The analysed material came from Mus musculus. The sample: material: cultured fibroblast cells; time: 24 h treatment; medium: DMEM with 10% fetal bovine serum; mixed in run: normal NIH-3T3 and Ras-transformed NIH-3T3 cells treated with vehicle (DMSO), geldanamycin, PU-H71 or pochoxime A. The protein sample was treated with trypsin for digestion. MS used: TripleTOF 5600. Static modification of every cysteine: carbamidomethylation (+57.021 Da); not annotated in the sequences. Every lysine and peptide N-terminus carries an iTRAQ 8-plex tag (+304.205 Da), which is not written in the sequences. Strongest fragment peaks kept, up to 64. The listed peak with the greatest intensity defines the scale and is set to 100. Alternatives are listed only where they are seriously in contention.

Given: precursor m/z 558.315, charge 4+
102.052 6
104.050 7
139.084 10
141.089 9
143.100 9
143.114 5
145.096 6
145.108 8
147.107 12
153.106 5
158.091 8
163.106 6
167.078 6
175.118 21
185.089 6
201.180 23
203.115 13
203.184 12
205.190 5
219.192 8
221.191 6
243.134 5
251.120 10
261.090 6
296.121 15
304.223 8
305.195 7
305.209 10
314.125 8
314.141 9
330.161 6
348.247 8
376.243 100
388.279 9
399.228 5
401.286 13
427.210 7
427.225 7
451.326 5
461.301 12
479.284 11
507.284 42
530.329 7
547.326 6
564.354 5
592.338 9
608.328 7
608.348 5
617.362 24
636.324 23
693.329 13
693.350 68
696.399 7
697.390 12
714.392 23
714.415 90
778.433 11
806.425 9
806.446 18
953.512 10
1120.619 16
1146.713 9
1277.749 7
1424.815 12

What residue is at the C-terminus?
Arginine [R].

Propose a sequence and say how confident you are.
  AMEGIFMKPSELLR (99%)

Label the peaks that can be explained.
104.05 immonium M, 158.09 y1-NH3, 175.12 y1, 185.09 internal PS, 243.13 internal EL, 261.09 internal ME, 305.21 cleaved tag, 376.24 b1, 401.29 y3, 507.28 b2, 530.33 y4, 608.33 a3, 617.36 y5, 636.32 b3, 693.35 b4, 696.40 y6-H2O, 697.39 y6-NH3, 714.42 y6, 806.45 b5, 953.51 b6, 1146.71 y7, 1277.75 y8, 1424.82 y9

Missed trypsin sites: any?
Count: 0.